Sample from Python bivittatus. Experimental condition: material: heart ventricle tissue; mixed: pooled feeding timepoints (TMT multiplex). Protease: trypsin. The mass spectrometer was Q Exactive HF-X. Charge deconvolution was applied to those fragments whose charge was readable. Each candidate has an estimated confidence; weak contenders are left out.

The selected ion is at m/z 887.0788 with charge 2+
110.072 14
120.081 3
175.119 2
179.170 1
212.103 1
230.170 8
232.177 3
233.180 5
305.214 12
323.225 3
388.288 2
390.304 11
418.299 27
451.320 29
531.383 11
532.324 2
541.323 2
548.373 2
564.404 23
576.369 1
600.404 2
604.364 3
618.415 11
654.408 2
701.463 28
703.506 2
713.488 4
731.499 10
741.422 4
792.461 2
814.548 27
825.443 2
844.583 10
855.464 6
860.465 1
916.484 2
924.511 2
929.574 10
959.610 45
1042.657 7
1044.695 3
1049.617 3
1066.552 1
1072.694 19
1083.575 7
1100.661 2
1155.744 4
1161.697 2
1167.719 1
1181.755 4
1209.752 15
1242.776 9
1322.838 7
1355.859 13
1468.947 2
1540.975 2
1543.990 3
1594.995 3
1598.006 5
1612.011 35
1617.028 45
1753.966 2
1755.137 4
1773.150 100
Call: [TMTpro]-ILSLLDIHLK[TMTpro], probability 0.99
Modified residues: a TMTpro tag on the N-terminus and a TMTpro tag on K10
Elemental formula: C71[13C]14H147N15[15N]4O20
Calculated monoisotopic mass: 1772.1421 Da
Precursor mass error: +0.5 ppm
Intensity explained: 72%
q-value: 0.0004
Measured neutral mass: 1772.143 Da
Peak annotations:
| m/z | ion |
|---|---|
| 110.072 | imm(H) |
| 305.214 | cleaved tag |
| 390.304 | a1 |
| 418.299 | b1 |
| 451.320 | y1 |
| 531.383 | b2 |
| 564.404 | y2 |
| 600.404 | b3-H2O |
| 618.415 | b3 |
| 701.463 | y3 |
| 703.506 | a4 |
| 713.488 | b4-H2O |
| 731.499 | b4 |
| 814.548 | y4 |
| 844.583 | b5 |
| 929.574 | y5 |
| 959.610 | b6 |
| 1042.657 | y6 |
| 1044.695 | a7 |
| 1072.694 | b7 |
| 1155.744 | y7 |
| 1181.755 | a8 |
| 1209.752 | b8 |
| 1242.776 | y8 |
| 1322.838 | b9 |
| 1355.859 | y9 |
| 1773.150 | prec |